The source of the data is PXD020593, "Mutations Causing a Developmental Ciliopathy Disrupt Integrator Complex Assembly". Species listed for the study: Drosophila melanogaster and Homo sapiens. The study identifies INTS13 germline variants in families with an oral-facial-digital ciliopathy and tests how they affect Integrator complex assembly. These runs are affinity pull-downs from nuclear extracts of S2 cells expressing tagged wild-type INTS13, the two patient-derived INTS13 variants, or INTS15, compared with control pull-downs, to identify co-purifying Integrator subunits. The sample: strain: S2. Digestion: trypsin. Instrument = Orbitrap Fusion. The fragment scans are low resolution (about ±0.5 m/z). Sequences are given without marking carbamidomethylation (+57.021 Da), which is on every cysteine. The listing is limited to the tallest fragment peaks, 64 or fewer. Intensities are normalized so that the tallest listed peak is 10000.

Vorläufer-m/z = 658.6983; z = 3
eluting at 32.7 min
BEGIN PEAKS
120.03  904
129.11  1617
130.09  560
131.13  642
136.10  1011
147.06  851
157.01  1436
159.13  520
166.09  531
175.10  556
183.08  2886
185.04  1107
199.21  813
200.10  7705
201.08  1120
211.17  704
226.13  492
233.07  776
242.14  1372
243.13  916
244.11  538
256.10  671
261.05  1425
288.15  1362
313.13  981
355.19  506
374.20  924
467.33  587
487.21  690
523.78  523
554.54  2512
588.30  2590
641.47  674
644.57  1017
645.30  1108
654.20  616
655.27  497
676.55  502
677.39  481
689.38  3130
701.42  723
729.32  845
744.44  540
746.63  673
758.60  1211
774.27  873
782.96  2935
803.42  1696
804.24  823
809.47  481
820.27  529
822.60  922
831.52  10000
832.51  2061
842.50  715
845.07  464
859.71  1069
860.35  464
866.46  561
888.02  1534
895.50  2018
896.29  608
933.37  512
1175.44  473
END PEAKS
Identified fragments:
y1	147.06
y2	261.05
y2 2+	131.13
y3	374.20
y4	487.21
y6	729.32
y7	842.50
y13 2+	782.96
y14 2+	831.52
y15 2+	888.02
b2	200.10
b3	313.13
b13 2+	744.44
y1-H2O	129.11
y14-H2O 2+	822.60
b2-NH3	183.08
Imm-W	159.13
Best candidate: AQLPPNSWTHLLELLNK
Match probability: 99%
Mods: none | Molecular formula: C91H144N24O25 | Precursor mass error: -0.2 ppm | Cleavages seen: 9 of 16 | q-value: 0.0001 | Protein: RE17665p (Dmel\CG8191, Q9VXR2) | Protein's organism: Drosophila melanogaster | Stretches of unproven order: A1-Q2, P5-H10, L12-E13